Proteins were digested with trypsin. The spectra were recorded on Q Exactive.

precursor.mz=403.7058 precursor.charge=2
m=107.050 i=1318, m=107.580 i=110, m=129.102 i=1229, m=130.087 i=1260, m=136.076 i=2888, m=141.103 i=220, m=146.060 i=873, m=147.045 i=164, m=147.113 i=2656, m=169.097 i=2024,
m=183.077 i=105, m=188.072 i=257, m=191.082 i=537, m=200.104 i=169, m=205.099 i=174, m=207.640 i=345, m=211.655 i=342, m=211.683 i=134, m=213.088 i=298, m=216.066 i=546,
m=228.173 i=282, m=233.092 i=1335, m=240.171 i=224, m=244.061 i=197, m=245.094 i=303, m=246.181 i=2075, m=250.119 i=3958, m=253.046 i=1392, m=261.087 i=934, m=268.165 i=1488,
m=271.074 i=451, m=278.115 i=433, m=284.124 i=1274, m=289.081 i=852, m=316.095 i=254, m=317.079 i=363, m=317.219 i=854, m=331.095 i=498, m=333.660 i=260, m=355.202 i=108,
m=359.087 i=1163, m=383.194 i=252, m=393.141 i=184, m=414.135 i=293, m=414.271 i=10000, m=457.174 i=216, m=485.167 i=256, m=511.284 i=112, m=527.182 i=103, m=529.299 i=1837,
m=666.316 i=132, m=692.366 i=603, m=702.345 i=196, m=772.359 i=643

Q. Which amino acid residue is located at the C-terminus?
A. Lysine [K].

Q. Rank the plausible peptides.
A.
- NYDPAVK, very high

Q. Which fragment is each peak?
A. 129.102: y1-H2O+ | 130.087: y1-NH3+ | 136.076: imm Y | 141.103: int(PA-CO) | 147.113: y1+ | 169.097: int(PA) | 207.640: y4++ | 213.088: int(DP) | 228.173: y2-H2O+ | 246.181: y2+ | 250.119: a2+ | 261.087: b2-NH3+ | 268.165: int(PAV) | 278.115: b2+ | 284.124: int(DPA) | 317.219: y3+ | 383.194: int(DPAV) | 393.141: b3+ | 414.271: y4+ | 511.284: y5-H2O+ | 529.299: y5+ | 692.366: y6+

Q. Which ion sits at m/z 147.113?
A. Identity of m/z 147.113: y1+ - the last residue (K), charge 1+.

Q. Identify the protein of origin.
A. Putative NAD(P)H nitroreductase YdgI (ydgI, P96707), residues 19 to 25 (shared; other genes: 1).